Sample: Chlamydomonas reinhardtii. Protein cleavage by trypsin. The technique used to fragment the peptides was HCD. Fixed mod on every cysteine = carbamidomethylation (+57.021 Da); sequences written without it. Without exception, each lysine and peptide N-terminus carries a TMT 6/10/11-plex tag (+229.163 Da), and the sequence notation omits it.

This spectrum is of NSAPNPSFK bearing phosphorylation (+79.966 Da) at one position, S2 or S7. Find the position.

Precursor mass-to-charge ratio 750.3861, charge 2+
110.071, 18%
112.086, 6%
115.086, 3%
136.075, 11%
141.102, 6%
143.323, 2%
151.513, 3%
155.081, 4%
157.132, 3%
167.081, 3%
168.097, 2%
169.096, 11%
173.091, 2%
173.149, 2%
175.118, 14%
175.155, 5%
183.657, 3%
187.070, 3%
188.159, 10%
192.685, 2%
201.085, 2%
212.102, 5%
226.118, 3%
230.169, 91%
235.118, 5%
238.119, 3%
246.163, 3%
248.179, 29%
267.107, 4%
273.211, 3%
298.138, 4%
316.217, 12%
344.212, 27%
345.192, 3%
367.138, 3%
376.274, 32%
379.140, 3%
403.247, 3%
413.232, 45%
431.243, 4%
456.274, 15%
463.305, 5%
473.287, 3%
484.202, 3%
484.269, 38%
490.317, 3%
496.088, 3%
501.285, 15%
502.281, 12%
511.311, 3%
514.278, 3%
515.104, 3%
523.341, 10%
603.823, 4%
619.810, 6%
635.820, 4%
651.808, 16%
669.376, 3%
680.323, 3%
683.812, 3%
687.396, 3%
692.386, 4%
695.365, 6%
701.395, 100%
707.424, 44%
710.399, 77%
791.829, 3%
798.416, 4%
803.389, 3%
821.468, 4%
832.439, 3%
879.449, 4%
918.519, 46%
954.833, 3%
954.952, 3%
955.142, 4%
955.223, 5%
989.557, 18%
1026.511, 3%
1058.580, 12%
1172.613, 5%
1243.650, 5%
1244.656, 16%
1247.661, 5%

The residue carrying it is S2: NS[Phospho]APNPSFK. What is seen for y4 at 707.424, y6 at 918.519 and y7 at 989.557 fits S2 and does not fit S7.

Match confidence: confident
Peak labels: AP-CO internal = 141.102; AP internal = 169.096; PN internal = 212.102; tag ion = 230.169; a1 = 316.217; b1 = 344.212; y1 = 376.274; b2-H3PO4 = 413.232; b3-H3PO4 = 484.269; y2 = 523.341; b5-H3PO4 = 695.365; precursor-H3PO4^2 = 701.395; y4 = 707.424; y5 = 821.468; b7-H3PO4 = 879.449; y6 = 918.519; y7 = 989.557; b8-H3PO4 = 1026.511; y8-H3PO4 = 1058.580